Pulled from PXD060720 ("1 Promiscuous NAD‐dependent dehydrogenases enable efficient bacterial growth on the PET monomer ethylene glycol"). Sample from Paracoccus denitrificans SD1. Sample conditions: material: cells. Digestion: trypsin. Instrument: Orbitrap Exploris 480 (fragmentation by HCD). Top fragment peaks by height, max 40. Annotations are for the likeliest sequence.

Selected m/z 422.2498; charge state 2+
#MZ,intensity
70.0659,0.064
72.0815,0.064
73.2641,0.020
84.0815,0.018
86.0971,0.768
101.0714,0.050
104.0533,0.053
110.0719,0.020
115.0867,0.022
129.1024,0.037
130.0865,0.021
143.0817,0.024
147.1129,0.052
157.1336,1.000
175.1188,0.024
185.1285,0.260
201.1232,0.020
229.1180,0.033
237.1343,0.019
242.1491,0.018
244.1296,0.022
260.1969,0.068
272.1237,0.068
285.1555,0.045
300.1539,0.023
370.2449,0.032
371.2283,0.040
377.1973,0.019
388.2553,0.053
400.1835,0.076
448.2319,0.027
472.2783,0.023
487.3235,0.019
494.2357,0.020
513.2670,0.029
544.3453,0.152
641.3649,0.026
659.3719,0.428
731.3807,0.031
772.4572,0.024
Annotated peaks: y1 at 147.1129, y2 at 260.1969, y3 at 388.2553, y4 at 487.3235, y5 at 544.3453, y6 at 659.3719, y7 at 772.4572, b2 at 185.1285, b3 at 300.1539, y1-H2O at 129.1024, y1-NH3 at 130.0865, y3-H2O at 370.2449, y3-NH3 at 371.2283, y6-H2O at 641.3649, a2 at 157.1336, int(LD-CO) at 201.1232, int(LD) at 229.1180, int(QL) at 242.1491, int(DGV) at 272.1237, int(GVQ) at 285.1555, int(DGVQ) at 400.1835, imm V at 72.0815, imm K-NH3 at 84.0815, imm L/I at 86.0971, imm Q at 101.0714
Ranked matches:
1. ALDGVQLK, near certain, 99%
Mods: none; Molecular formula: C37H66N10O12; Theoretical neutral mass: 842.4862 Da; Intensity explained: 89%; Bonds covered: 7 of 7; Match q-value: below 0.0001; Source protein: Ribose/galactose/methyl galactoside import ATP-binding protein (Pden_1683, A1B2N6); Residues: 28-35; Precursor neutral mass: 842.485 Da